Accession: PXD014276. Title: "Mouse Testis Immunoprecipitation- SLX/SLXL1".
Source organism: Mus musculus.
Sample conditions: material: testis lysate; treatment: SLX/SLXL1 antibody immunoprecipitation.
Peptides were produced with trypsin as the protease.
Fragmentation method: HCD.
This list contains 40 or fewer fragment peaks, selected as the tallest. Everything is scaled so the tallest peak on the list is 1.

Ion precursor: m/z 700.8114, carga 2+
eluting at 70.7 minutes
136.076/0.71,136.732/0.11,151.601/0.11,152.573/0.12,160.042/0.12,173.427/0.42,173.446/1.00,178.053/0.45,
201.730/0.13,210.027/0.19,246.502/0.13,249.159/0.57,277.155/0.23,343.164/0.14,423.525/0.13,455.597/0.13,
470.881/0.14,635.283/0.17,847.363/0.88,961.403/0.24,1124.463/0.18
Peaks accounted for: [(136.076, "immonium Y"), (249.159, "a2"), (277.155, "b2"), (635.283, "y5"), (847.363, "y7"), (961.403, "y8"), (1124.463, "y9")]
Putative peptide: YLYNPDMDNQK - 90%
PTMs: none | Formula: C61H89N15O21S | Error: +0.3 ppm | Intensity explained: 47% | Bonds covered: 4 of 10 | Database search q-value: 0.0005 | Protein match: Ecto-ADP-ribosyltransferase 3 (Art3, Q8R2G4) | Location: 277-287 | Measured neutral mass: 1399.608 Da